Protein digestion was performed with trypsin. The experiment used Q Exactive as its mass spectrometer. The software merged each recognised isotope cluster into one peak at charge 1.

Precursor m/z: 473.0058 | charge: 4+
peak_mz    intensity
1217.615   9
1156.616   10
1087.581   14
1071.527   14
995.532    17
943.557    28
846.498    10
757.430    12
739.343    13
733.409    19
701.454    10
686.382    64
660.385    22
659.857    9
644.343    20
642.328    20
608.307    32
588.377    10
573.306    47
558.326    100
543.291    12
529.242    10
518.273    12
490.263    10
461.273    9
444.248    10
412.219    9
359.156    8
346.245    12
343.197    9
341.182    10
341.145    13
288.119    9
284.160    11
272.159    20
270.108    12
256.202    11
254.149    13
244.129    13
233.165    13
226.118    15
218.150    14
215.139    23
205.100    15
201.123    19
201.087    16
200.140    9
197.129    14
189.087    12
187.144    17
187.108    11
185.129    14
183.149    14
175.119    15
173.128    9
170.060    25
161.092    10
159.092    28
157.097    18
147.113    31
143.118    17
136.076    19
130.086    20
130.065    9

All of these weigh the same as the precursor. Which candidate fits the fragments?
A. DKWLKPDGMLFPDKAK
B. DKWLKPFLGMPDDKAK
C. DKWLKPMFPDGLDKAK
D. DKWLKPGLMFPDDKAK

DKWLKPDGMLFPDKAK, listed as A.

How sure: high
Peaks accounted for: {"y1": 147.113, "y2": 218.150, "y3": 346.245, "y4": 461.273, "y5": 558.326, "b2": 244.129, "b4": 543.291, "b9": 1071.527, "y1-NH3": 130.086, "y2-H2O": 200.140, "y2-NH3": 201.123, "y4-NH3": 444.248, "b2-H2O": 226.118, "int PDG": 270.108, "int KPD": 341.182, "int PDKA": 412.219, "immonium W": 159.092}